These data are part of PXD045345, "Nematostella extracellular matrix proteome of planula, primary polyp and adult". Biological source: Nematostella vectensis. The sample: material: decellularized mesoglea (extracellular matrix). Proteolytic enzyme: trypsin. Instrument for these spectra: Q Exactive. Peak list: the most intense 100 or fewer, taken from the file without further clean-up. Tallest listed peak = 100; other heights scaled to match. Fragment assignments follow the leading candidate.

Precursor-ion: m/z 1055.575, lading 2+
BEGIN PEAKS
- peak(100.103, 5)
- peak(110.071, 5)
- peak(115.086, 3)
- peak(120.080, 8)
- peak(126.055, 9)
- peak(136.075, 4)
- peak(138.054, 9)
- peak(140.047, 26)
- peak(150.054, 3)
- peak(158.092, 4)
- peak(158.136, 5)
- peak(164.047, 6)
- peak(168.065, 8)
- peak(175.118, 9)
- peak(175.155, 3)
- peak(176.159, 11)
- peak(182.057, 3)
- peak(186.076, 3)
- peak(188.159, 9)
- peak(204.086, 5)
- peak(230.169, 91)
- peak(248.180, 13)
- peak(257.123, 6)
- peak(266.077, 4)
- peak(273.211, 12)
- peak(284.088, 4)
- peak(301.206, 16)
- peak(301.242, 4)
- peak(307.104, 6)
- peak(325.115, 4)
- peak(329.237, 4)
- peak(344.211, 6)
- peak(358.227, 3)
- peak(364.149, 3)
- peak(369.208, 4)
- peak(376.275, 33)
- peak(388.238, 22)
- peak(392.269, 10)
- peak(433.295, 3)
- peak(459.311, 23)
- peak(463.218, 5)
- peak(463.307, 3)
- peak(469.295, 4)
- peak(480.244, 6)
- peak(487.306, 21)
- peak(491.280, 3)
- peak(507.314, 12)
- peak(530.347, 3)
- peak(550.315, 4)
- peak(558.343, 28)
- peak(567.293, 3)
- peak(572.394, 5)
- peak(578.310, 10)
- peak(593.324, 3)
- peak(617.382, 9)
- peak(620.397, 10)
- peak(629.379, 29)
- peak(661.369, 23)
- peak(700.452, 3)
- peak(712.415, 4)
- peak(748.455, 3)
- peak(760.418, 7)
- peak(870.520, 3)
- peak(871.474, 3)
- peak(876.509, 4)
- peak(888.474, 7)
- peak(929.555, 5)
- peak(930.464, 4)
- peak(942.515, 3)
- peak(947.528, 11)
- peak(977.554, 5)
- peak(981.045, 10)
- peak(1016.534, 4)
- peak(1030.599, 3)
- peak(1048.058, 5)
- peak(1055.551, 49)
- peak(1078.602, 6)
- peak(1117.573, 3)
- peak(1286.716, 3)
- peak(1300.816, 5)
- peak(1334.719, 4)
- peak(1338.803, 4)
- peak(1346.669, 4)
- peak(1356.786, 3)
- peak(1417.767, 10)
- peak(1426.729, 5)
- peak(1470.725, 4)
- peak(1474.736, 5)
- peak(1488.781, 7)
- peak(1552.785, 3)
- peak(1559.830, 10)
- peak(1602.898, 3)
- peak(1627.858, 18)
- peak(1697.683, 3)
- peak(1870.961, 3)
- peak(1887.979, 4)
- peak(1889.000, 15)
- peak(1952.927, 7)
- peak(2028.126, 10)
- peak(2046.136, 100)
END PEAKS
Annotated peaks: y1 +K(tmt) at 376.275, y2 +M at 507.314, y3 +I at 620.397, y4 +Q at 748.455, y5 +Q at 876.509, y6 +T at 977.554, y7 +T at 1078.602, y9 +QQ at 1334.719, y11 +AM(ox) at 1552.785, b1 +(tmt)-A at 301.206, b2 +S at 388.238, b3 +V at 487.306, b4 +A at 558.343, b5 +A at 629.379, y10-64 at 1417.767, y12-64 at 1559.830, b3-18 at 469.295, b6-64 at 712.415, a1 at 273.211, a3 at 459.311, a4 at 530.347, intact tag at 230.169
Peptide candidates:
  (tmt)-ASVAAM(ox)QQTTQQIMK(tmt) | 0.99
Mods: a TMT 6/10/11-plex tag on the N-terminus, oxidation on M6 and a TMT 6/10/11-plex tag on K15
Molecular formula: C83[13C]8H158N22[15N]2O28S2
Calculated mass: 2109.1328 Da
Matched intensity: 37%
Bond coverage: 13 of 14
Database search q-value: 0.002
Order taken from the database: none